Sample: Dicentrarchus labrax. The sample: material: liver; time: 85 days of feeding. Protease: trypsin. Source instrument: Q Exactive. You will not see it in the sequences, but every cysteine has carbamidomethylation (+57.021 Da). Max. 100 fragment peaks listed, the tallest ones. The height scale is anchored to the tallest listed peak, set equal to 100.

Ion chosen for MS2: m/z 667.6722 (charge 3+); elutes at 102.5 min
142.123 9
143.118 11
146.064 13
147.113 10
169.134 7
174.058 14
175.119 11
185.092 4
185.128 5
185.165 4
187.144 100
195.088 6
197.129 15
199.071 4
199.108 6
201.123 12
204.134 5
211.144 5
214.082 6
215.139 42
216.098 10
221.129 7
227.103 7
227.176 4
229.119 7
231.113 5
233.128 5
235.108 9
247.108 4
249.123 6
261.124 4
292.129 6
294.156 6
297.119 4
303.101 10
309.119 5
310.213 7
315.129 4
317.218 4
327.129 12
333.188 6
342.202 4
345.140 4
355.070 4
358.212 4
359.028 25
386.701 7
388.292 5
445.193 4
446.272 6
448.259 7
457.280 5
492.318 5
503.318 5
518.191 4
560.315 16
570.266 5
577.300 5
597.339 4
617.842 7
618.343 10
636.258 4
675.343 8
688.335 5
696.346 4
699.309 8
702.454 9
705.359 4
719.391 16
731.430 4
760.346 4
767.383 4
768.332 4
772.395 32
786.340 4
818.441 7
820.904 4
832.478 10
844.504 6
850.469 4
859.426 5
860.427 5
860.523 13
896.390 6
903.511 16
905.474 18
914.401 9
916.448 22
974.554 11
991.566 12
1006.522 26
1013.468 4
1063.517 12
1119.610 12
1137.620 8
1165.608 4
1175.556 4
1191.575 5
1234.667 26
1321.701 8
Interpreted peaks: 147.11 (y1+) | 187.14 (a2+) | 197.13 (b2-H2O+) | 215.14 (b2+) | 388.29 (y3+) | 445.19 (internal LTDD) | 503.32 (y4+) | 617.84 (y11++) | 618.34 (y5+) | 719.39 (y6+) | 832.48 (y7+) | 903.51 (y8+) | 974.55 (y9+) | 1119.61 (y10-H2O+) | 1137.62 (y10+) | 1234.67 (y11+) | 1321.70 (y12+)
Proposed peptide: TLFTGCSPYAALTDDLKK [firm, 99%]
Modified residues: only the fixed ones
Monoisotopic mass: 1999.9925 Da
Precursor mass error: +1.1 ppm
Share of listed intensity explained: 33%
Cleavages seen: 12 of 17
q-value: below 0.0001
Organism: Dicentrarchus labrax